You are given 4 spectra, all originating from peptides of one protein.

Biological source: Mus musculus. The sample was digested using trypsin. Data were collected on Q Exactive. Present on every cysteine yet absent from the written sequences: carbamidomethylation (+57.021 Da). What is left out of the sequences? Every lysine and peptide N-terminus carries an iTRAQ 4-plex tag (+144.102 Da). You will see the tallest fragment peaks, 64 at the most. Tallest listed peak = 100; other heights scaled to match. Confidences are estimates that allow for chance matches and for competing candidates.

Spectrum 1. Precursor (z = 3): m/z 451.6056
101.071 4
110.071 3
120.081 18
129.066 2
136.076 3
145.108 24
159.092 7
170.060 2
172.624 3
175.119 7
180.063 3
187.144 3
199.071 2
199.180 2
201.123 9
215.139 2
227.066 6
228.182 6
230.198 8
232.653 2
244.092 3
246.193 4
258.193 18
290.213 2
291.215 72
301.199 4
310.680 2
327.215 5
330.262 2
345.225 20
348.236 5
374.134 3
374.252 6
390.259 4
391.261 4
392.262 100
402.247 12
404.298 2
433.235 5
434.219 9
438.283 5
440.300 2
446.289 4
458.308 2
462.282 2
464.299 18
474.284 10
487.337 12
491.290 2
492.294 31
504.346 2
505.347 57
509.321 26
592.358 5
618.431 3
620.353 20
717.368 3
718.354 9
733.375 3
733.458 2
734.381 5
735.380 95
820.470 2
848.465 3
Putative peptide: LSFQDILTK, almost certain, 99%
Peak labels:
y2	392.262
b5	735.380
y1	291.215
y3	505.347
b3	492.294
tag ion	145.108
b2	345.225
b4	620.353
a3	464.299
b1	258.193
imm F	120.081
y3-H2O	487.337
b3-H2O	474.284
b5-NH3	718.354
a1	230.198
y2-H2O	374.252
a4	592.358
b2-H2O	327.215
imm Q	101.071
QD internal	244.092
b6	848.465
b5-H2O	717.368
y4	618.431
LT-CO internal	187.144
LT internal	215.139
y5	733.458
a6	820.470

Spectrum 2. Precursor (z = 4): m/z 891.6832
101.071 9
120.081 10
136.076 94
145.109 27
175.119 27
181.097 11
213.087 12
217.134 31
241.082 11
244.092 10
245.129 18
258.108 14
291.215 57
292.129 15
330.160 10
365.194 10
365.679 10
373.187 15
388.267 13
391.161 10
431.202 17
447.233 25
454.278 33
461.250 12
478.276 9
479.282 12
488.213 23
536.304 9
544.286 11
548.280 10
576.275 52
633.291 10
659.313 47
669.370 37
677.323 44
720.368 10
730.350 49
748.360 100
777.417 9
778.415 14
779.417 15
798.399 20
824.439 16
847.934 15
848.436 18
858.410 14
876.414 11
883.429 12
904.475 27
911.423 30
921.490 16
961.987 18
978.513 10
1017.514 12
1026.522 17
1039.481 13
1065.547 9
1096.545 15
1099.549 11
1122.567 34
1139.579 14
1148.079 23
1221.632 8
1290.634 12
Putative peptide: SSQETAYQETPFQDLVTQNRPSQDSQYK, almost certain, 99%
Peak labels:
b6	748.360
imm Y	136.076
y1	291.215
b4	576.275
b6-H2O	730.350
b5-H2O	659.313
b5	677.323
y4	669.370
y2	454.278
PF-CO internal	217.134
b7	911.423
tag ion	145.109
y14++	904.475
b3	447.233
PFQD internal	488.213
y18++	1148.079
y12++	798.399
PF internal	245.129
y15++	961.987
y13++ isotope	848.436
y13++	847.934
YQ internal	292.129
y8	1096.545
PFQ internal	373.187
QE internal	258.108
b8	1039.481
a7	883.429
y16-NH3++	1017.514
y17++	1099.549
QD internal	244.092
a4	548.280
FQD internal	391.161
a6	720.368
imm F	120.081
imm Q	101.071

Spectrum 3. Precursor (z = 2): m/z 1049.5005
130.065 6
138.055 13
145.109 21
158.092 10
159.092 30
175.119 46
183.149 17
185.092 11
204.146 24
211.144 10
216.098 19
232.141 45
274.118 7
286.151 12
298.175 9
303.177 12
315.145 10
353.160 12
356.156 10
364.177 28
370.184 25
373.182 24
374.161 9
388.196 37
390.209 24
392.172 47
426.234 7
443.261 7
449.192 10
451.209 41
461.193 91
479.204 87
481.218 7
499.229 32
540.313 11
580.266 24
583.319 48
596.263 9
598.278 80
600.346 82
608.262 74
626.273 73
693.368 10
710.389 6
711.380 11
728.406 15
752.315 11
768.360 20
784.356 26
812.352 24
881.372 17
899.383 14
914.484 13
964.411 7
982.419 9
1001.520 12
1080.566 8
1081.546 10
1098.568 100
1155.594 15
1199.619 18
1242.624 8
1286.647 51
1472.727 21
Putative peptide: SCSFWSTPSWQPISQR, almost certain, 99%
Peak labels:
y9	1098.568
b3-H2O	461.193
b3	479.204
y5	600.346
a4	598.278
b4-H2O	608.262
b4	626.273
y11	1286.647
y5-NH3	583.319
b2	392.172
y1	175.119
b1	232.141
a3	451.209
PSWQ internal	499.229
imm W	159.092
a2	364.177
a5	784.356
y3	390.209
b5	812.352
a1	204.146
y3-NH3	373.182
tag ion	145.109
y12	1472.727
SQ internal	216.098
y10	1199.619
b6-H2O	881.372
PI-CO internal	183.149
y6	728.406
b6	899.383
y7	914.484
y2	303.177
y2-NH3	286.151
y8	1001.520
y6-NH3	711.380
PS internal	185.092
WQ internal	315.145
y9-NH3	1081.546
PI internal	211.144
y1-NH3	158.092
b2-H2O	374.161
PIS internal	298.175
b7-H2O	982.419
y9-H2O	1080.566
QPIS internal	426.234
WS internal	274.118
y6-H2O	710.389

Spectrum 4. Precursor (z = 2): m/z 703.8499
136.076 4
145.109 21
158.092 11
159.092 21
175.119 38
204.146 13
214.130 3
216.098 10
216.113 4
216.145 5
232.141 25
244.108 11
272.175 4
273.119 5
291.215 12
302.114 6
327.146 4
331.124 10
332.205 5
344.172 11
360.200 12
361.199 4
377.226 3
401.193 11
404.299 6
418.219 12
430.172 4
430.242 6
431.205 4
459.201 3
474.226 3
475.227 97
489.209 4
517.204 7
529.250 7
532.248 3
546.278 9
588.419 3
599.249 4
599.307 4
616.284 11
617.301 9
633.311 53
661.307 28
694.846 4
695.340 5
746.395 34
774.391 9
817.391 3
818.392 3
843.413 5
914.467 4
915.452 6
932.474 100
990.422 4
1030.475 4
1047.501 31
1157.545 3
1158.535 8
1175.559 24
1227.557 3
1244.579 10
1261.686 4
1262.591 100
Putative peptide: SQDWISQGWR, almost certain, 99%
Peak labels:
y7	932.474
b3	475.227
y5	633.311
y1	175.119
y6	746.395
y8	1047.501
b4	661.307
b1	232.141
y9	1175.559
tag ion	145.109
imm W	159.092
a1	204.146
y3	418.219
b2	360.200
y3-NH3	401.193
GW internal	244.108
y2-NH3	344.172
y1-NH3	158.092
y5-NH3	616.284
SQ internal	216.098
b5	774.391
y4	546.278
y9-NH3	1158.535
y4-NH3	529.250
DW internal	302.114
y7-NH3	915.452
SQG internal	273.119
a2	332.205
precursor-NH3++	695.340
b6-H2O	843.413
GW-CO internal	216.113
y7-H2O	914.467
precursor-H2O++	694.846
y2	361.199
QDW internal	430.172
y8-NH3	1030.475
SQGW internal	459.201
y9-H2O	1157.545

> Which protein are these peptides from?
Membrane-spanning 4-domains, subfamily A, member 14 (Ms4a14, A0A087WSD2).

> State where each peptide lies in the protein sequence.
LSFQDILTK (703-711), SSQETAYQETPFQDLVTQNRPSQDSQYK (714-741), SCSFWSTPSWQPISQR (1034-1049), SQDWISQGWR (1050-1059).

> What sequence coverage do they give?
Covered: 63 of 1232 residues = 5%.